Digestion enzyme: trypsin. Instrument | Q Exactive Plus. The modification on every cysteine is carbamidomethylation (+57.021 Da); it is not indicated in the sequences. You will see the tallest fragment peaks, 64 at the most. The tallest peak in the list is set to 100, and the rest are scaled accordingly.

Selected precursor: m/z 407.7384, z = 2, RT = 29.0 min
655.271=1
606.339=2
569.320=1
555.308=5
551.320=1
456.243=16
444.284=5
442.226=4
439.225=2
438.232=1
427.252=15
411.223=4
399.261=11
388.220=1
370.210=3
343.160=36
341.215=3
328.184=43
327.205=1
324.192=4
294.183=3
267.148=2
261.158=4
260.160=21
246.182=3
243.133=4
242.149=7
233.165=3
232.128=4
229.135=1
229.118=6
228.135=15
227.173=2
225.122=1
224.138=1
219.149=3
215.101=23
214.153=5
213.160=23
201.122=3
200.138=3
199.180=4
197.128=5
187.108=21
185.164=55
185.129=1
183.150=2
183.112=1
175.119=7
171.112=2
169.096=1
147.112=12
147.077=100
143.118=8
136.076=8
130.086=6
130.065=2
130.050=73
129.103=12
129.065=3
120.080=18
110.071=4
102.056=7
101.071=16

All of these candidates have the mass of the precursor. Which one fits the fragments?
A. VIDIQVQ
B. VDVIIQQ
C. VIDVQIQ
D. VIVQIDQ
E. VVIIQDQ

C, VIDVQIQ. The b and y ion matches total 4 for A, 4 for B, 7 for C, 2 for D and 1 for E.

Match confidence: 95%
Matched peaks:
101.071	imm Q
129.065	y1-H2O
130.050	y1-NH3
147.077	y1
185.164	a2
187.108	int DV-CO
200.138	int VQ-CO
201.122	int ID-CO
213.160	b2
215.101	int DV
228.135	int VQ
229.118	int ID
242.149	y2-H2O
243.133	y2-NH3
260.160	y2
328.184	b3
343.160	int DVQ
370.210	y3-H2O
388.220	y3
399.261	a4
427.252	b4
456.243	int IDVQ
555.308	b5